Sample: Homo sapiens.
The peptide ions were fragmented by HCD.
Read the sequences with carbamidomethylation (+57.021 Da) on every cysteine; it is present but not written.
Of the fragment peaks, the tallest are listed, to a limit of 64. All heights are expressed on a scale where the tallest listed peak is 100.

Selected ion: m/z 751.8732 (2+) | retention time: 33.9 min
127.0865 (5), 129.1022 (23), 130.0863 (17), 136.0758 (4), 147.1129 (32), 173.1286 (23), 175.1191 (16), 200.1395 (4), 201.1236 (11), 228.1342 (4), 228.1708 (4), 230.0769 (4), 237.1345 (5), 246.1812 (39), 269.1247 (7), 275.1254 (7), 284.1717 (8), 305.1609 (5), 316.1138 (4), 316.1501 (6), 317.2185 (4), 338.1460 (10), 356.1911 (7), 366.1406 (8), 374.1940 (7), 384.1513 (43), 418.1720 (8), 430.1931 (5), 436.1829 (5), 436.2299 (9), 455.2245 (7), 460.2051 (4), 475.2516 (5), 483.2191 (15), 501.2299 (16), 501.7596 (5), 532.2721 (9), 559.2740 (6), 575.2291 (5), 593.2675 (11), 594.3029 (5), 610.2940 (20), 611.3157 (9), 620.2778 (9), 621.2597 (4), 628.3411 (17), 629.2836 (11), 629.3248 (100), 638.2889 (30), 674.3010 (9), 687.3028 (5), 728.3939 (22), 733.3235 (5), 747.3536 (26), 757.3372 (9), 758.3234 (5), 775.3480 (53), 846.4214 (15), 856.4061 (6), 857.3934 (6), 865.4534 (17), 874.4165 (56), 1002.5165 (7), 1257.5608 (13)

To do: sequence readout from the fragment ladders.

The neutral mass calculated from the precursor m/z 751.8732 and charge 2+ is 1501.732 Da.

y-ion ladder, read starting at the C-terminus, from H2O plus a proton (19.018):
y1 147.1129: +128.0951 = K
y2 246.1812: +99.0683 = V
y 475.2516: +229.0704 = a gap that could be D + N
y 532.2721: +57.0205 = G
y 629.3248: +97.0527 = P
y 728.3939: +99.0691 = V
y 865.4534: +137.0595 = H
y 1002.5165: +137.0631 = H
Delta mass, final y ion to intact peptide (MH+): 500.22 = a gap, left open

b series, N-terminal residue first, counted from a proton (1.007):
b2 201.1236: +200.1163 = a gap that could be L/I + S, or T + V
b3 316.1501: +115.0265 = D
b4 430.1931: +114.0430 = N
b5 501.2299: +71.0368 = A
b6 638.2889: +137.0590 = H
b7 775.3480: +137.0591 = H
b8 874.4165: +99.0685 = V
b 1257.5608: +383.1443 = a gap, left open
Delta mass, final b ion to full peptide (MH+ minus water): 227.17 = a gap that could be K + V

Combined: [200.1163]DNAHHVPG[229.0704]VK. These steps give only the mass of each gap.

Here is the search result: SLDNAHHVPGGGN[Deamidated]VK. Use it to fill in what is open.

200.1163 Da is SL, whose residues add up to 200.116.
229.0704 Da is GGN[Deamidated], whose residues add up to 229.070.
Whole peptide: calculated 1501.727 Da, measured 1501.732.

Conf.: confident, 99%
Annotated peaks: 629.3248 = y7, 874.4165 = b8, 775.3480 = b7, 384.1513 = PGGGN[Deamidated] internal, 246.1812 = y2, 147.1129 = y1, 638.2889 = b6, 747.3536 = a7, 129.1022 = y1-H2O, 173.1286 = a2, 728.3939 = y8, 610.2940 = a6, 865.4534 = y9, 130.0863 = y1-NH3, 501.2299 = b5, 483.2191 = b5-H2O, 846.4214 = a8, 1257.5608 = b13, 629.2836 = b13²⁺, 201.1236 = b2, 620.2778 = b6-H2O, 532.2721 = y6, 757.3372 = b7-H2O, 275.1254 = HH internal, 1002.5165 = y10, 269.1247 = PGGG internal, 374.1940 = HHV internal, 356.1911 = y8-NH3²⁺, 316.1501 = b3, 857.3934 = b8-NH3, 856.4061 = b8-H2O, 237.1345 = HV internal, 594.3029 = y12²⁺, 758.3234 = b7-NH3, 430.1931 = b4, 475.2516 = y5, 501.7596 = y10²⁺, 228.1708 = y2-H2O, 621.2597 = b6-NH3, 460.2051 = NAHH internal, 230.0769 = DN internal